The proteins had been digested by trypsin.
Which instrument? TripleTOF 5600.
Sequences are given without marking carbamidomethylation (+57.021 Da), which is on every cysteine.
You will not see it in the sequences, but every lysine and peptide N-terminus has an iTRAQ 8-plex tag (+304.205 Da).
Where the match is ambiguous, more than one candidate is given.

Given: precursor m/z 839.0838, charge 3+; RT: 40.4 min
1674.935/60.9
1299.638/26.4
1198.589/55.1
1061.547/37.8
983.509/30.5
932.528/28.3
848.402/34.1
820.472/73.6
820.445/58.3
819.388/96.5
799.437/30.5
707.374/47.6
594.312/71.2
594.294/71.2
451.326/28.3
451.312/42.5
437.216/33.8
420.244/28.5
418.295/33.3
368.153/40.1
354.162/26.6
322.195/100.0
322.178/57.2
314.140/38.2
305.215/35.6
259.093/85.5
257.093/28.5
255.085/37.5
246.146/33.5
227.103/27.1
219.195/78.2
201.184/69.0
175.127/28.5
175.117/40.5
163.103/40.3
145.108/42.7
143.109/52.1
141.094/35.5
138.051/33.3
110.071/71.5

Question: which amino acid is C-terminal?
Arginine, written R.

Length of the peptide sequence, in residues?
Residues: 20.

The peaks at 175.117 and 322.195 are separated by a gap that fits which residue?
Observed difference: 147.078. Matching residue: phenylalanine (F). Residue mass: 147.068.

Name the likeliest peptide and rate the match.
SSDILPEGLTHELPVADDFR - firm

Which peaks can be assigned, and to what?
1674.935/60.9 unknown
1299.638/26.4 y11
1198.589/55.1 y10
1061.547/37.8 y9
983.509/30.5 unknown
932.528/28.3 unknown
848.402/34.1 y15²⁺
820.472/73.6 b5
820.445/58.3 unknown
819.388/96.5 y7
799.437/30.5 unknown
707.374/47.6 b4
594.312/71.2 b3
594.294/71.2 unknown
451.326/28.3 unknown
451.312/42.5 unknown
437.216/33.8 y3
420.244/28.5 unknown
418.295/33.3 unknown
368.153/40.1 internal-THE
354.162/26.6 unknown
322.195/100.0 y2
322.178/57.2 unknown
314.140/38.2 unknown
305.215/35.6 tag ion
259.093/85.5 unknown
257.093/28.5 unknown
255.085/37.5 unknown
246.146/33.5 unknown
227.103/27.1 unknown
219.195/78.2 unknown
201.184/69.0 unknown
175.127/28.5 unknown
175.117/40.5 y1
163.103/40.3 unknown
145.108/42.7 unknown
143.109/52.1 unknown
141.094/35.5 unknown
138.051/33.3 unknown
110.071/71.5 immonium H

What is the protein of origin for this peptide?
Ubiquitin-like modifier-activating enzyme 5 (Ahy_A09g046722, A0A445BQT6), residues 380 to 399.

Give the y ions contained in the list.
y1, y2, y3, y7, y9, y10, y11 and y15.

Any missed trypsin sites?
No missed sites.

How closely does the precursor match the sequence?
-24.4 ppm, based on a calculated m/z of 839.1042.